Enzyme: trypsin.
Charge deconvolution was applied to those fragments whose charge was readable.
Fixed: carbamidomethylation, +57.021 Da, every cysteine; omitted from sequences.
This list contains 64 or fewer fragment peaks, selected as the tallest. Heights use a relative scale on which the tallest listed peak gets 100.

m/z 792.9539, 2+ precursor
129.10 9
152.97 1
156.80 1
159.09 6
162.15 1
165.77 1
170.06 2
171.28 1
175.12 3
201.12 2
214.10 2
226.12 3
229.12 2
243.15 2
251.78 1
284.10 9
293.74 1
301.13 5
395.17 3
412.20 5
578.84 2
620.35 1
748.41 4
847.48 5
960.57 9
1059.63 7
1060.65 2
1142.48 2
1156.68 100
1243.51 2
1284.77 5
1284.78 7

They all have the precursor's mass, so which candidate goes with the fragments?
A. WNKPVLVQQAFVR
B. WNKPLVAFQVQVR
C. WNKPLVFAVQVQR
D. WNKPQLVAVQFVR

A, which is WNKPVLVQQAFVR. The number of matched b and y ions is 10 for A, 7 for B, 7 for C and 6 for D.

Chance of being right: 99%
Annotation: 159.09 (Imm-W), 175.12 (y1), 243.15 (int NK), 284.10 (b2-NH3), 301.13 (b2), 412.20 (b3-NH3), 578.84 (y10^2), 620.35 (y5), 748.41 (y6), 847.48 (y7), 960.57 (y8), 1059.63 (y9), 1156.68 (y10), 1284.78 (y11)